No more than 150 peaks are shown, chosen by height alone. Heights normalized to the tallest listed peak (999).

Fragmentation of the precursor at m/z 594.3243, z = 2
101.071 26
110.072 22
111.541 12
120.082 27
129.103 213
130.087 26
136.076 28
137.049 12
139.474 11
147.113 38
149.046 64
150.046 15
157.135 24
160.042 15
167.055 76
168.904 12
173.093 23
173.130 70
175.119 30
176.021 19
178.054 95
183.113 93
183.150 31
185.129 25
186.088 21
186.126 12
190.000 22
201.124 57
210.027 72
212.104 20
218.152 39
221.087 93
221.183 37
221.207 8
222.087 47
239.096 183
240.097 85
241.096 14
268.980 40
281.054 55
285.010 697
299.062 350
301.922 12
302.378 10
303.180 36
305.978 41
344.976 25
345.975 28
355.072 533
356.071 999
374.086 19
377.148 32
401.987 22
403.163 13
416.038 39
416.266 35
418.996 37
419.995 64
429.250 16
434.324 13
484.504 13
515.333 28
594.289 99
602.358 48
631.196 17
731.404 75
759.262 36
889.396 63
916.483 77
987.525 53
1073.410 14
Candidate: VTAGQESVIAGR 90%
Modified residues: none; Molecular formula: C49H86N16O18; Monoisotopic mass: 1186.6306 Da; Precursor error: +2.9 ppm; Matched intensity: 12%; Backbone bonds with an ion: 8 of 11; Residues the ladder does not order: V1-T2, G4-Q5, A10-G11
Fragment annotation:
  101.071 imm(Q)
  173.130 a2
  175.119 y1
  183.113 b2-18
  201.124 b2
  303.180 y3
  416.266 y4
  515.333 y5
  602.358 y6
  731.404 y7
  916.483 y9
  987.525 y10

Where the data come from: The proteins underwent trypsin digestion. Acquired on Orbitrap Fusion. Processing: isotope clusters collapsed and converted to charge 1; other peaks left as measured.